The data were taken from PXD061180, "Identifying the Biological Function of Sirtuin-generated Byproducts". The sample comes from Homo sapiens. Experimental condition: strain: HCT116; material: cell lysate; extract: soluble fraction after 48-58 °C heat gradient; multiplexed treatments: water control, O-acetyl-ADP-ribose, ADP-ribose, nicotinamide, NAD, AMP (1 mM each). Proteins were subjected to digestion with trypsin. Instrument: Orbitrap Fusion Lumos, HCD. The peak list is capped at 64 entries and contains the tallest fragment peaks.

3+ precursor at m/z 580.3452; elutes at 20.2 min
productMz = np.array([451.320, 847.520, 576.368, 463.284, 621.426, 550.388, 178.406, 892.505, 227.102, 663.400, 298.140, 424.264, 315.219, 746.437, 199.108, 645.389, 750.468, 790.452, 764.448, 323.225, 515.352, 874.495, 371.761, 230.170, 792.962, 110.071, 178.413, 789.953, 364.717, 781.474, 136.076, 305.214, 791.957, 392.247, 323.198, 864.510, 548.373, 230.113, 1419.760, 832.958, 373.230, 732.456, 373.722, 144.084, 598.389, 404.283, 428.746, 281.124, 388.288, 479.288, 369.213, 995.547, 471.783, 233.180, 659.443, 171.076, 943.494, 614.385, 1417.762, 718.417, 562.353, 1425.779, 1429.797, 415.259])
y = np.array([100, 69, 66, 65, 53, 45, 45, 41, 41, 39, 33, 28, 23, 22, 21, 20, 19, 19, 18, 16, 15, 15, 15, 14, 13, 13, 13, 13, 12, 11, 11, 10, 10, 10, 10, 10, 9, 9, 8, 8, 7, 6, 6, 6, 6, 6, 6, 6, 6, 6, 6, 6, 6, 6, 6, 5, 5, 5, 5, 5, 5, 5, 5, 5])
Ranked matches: {"(tmtpro)-SAISTQPEAVK(tmtpro)": "99%"}
Chemical formula: C64[13C]14H133N15[15N]4O24 | Theoretical neutral mass: 1738.0122 Da | Error: +0.9 ppm | Bond coverage: 10 of 10 | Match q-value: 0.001 | Protein match: Microtubule-actin cross-linking factor 1, isoforms 1/2/3/4/5 (MACF1, Q9UPN3) | Position in protein: 4715-4725 | Specificity: one end was not made by the enzyme | Residues whose order the peaks leave open: none
Peak labels:
- 199.108: int(PE-CO)
- 227.102: int(PE)
- 230.113: int(TQ)
- 298.140: int(PEA)
- 305.214: intact tag
- 392.247: b1
- 415.259: y5-H2O 2+
- 424.264: y5 2+
- 451.320: y1
- 463.284: b2
- 479.288: y6-H2O 2+
- 548.373: a3
- 550.388: y2
- 576.368: b3
- 621.426: y3
- 645.389: b4-H2O
- 663.400: b4
- 732.456: y4-H2O
- 746.437: b5-H2O
- 750.468: y4
- 764.448: b5
- 847.520: y5
- 864.510: a6
- 874.495: b6-H2O
- 892.505: b6